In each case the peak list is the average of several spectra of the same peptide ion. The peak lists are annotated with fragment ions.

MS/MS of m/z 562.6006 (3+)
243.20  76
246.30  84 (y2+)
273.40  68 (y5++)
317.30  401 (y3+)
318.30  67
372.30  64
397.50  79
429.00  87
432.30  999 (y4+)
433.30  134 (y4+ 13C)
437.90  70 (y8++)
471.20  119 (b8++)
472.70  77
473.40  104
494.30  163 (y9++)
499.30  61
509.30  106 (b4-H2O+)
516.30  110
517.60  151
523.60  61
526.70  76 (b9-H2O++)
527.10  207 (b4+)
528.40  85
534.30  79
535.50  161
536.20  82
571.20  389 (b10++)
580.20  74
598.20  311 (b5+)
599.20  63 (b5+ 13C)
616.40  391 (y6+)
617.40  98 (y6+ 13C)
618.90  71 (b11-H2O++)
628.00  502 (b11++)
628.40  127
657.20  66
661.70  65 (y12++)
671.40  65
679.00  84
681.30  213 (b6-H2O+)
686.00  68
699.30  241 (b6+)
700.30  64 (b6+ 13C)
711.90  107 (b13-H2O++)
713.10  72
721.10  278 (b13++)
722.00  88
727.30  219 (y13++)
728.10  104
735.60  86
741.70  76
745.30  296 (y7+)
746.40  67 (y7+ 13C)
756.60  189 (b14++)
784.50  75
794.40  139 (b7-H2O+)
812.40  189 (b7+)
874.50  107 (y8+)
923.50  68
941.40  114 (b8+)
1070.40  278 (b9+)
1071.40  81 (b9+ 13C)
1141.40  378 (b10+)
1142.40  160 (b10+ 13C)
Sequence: MTMYATLEEAIDAAR (prob. 99%)
Modifications: none; Molecular formula: C71H116N18O25S2; Bond coverage: 13 of 14; Organism: Escherichia coli; Order not shown by the fragments: M1-T2

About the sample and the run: Origin (species): Escherichia coli. The technique used to fragment the peptides was CID. Fragments were measured at unit resolution, so match them within 0.5 m/z.